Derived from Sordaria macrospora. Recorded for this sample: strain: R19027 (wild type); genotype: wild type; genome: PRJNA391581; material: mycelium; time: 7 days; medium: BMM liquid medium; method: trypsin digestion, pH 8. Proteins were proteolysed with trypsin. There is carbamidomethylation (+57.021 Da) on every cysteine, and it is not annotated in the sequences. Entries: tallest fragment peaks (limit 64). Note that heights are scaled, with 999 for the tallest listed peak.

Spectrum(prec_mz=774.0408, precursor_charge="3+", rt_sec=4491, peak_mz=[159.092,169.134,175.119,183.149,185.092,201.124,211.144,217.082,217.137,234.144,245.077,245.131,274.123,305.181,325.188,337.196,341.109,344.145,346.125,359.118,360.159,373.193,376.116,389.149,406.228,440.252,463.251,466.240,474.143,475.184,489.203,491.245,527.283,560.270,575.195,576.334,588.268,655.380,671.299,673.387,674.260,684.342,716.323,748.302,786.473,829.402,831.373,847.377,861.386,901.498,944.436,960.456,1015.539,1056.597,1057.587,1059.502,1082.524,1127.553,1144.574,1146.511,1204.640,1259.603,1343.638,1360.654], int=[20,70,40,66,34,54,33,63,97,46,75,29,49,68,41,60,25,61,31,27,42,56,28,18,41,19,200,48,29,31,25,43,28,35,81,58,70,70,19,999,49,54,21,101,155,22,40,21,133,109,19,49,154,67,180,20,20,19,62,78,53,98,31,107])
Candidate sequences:
#1 LMDEVCIVTDENDLPIGTASK (confidence 0.99)
Molecular formula: C97H162N24O37S2 | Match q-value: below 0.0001 | Protein: isopentenyl-diphosphate Delta-isomerase (SMACR_04800, A0A8S9A3L4) | Species: Sordaria macrospora
Annotation: 183.15 internal LP-CO, 201.12 internal VT, 211.14 internal LP, 217.08 internal TD, 217.14 a2, 234.14 y2, 245.08 internal DE, 245.13 b2, 274.12 internal CI, 305.18 y3, 337.20 y7 2+, 341.11 internal DEN-H2O, 344.15 internal DEV, 346.13 internal TDE, 359.12 internal DEN, 360.16 b3, 376.12 internal MDE, 389.15 internal EVC, 406.23 y4, 440.25 internal PIGTA, 463.25 y5, 474.14 internal DEND, 475.18 internal MDEV, 489.20 b4, 527.28 internal PIGTAS, 560.27 a5, 576.33 y6, 588.27 b5, 655.38 y7-H2O, 673.39 y7, 748.30 b6, 786.47 y8, 861.39 b7, 901.50 y9, 960.46 b8, 1015.54 y10, 1127.55 y11-NH3, 1144.57 y11, 1259.60 y12, 1343.64 y13-NH3, 1360.65 y13